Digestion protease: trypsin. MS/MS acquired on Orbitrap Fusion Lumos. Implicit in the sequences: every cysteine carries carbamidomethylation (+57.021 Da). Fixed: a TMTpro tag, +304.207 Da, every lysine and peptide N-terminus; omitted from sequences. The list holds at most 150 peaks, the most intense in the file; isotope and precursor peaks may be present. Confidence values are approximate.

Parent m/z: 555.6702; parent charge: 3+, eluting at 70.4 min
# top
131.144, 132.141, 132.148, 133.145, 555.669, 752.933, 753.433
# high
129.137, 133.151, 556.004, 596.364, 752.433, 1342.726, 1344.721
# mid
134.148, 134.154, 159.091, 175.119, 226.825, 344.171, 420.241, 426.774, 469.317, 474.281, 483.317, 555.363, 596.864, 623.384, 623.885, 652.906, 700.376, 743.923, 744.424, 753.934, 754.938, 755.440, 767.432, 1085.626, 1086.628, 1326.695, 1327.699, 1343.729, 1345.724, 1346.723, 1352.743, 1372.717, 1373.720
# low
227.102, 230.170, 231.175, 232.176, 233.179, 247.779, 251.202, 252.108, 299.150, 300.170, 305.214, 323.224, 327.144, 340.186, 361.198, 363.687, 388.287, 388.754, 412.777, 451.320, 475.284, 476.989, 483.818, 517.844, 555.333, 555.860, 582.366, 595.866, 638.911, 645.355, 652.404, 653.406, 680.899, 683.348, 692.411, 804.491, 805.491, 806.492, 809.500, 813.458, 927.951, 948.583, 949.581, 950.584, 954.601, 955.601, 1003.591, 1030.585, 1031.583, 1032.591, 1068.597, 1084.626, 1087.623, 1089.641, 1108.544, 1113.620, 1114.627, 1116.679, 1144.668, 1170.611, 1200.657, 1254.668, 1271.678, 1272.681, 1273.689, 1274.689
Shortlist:
  DKLPELWR [99%]
Formula: C65[13C]14H127N15[15N]4O19
Calculated monoisotopic mass: 1663.9907 Da
Precursor error: -1.1 ppm
Share of listed intensity explained: 53%
Bond coverage: 6 of 7
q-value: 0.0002
Observed mass: 1663.989 Da
Order not shown by the fragments: P4-E5
Marked peaks: reporter ion at 129.137, reporter ion at 131.144, reporter ion at 132.141, reporter ion at 132.148, reporter ion at 133.145, reporter ion at 133.151, reporter ion at 134.148, reporter ion at 134.154, imm(W) at 159.091, y1 at 175.119, cleaved tag at 305.214, internal LPE at 340.186, y2-NH3 at 344.171, y2 at 361.198, b1 at 420.241, b2^2 at 426.774, y3 at 474.281, y3 iso1 at 475.284, b3^2 at 483.317, b3^2 iso1 at 483.818, parent^3 at 555.669, parent^3 iso1 at 556.004, b5^2 at 596.364, b5^2 iso1 at 596.864, y7^2 at 623.384, y7^2 iso1 at 623.885, b6^2 at 652.906, b6^2 iso1 at 653.406, y5-NH3 at 683.348, y5 at 700.376, y6 at 813.458